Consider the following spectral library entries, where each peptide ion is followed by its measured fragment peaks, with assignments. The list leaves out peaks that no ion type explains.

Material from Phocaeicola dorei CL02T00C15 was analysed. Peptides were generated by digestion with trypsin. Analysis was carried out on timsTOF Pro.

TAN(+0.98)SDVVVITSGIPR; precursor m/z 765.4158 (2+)
Masse 215.138 Int. 50 (int. IT)
Masse 272.171 Int. 145 (y_2)
Masse 318.094 Int. 105 (int. N(+0.98)SD)
Masse 357.139 Int. 67 (b_4-18)
Masse 375.150 Int. 109 (b_4)
Masse 389.129 Int. 83 (int. AN(+0.98)SD)
Masse 417.160 Int. 130 (int. N(+0.98)SDV)
Masse 442.278 Int. 159 (y_4)
Masse 472.166 Int. 134 (b_5-18)
Masse 490.181 Int. 228 (b_5)
Masse 529.310 Int. 336 (y_5)
Masse 561.252 Int. 225 (a_6)
Masse 571.236 Int. 191 (b_6-18)
Masse 589.245 Int. 254 (b_6)
Masse 630.354 Int. 892 (y_6)
Masse 660.321 Int. 171 (a_7)
Masse 670.304 Int. 295 (b_7-18)
Masse 679.363 Int. 55 (y_13(2+))
Masse 688.312 Int. 403 (b_7)
Masse 714.886 Int. 55 (y_14(2+))
Masse 743.439 Int. 962 (y_7)
Masse 756.408 Int. 115 (precursor-18(2+))
Masse 769.372 Int. 157 (b_8-18)
Masse 787.381 Int. 172 (b_8)
Masse 842.510 Int. 999 (y_8)
Masse 882.455 Int. 48 (b_9-18)
Masse 900.465 Int. 73 (b_9)
Masse 941.573 Int. 877 (y_9)
Masse 1040.644 Int. 167 (y_10)
Masse 1155.675 Int. 122 (y_11)
Probability correct: 95%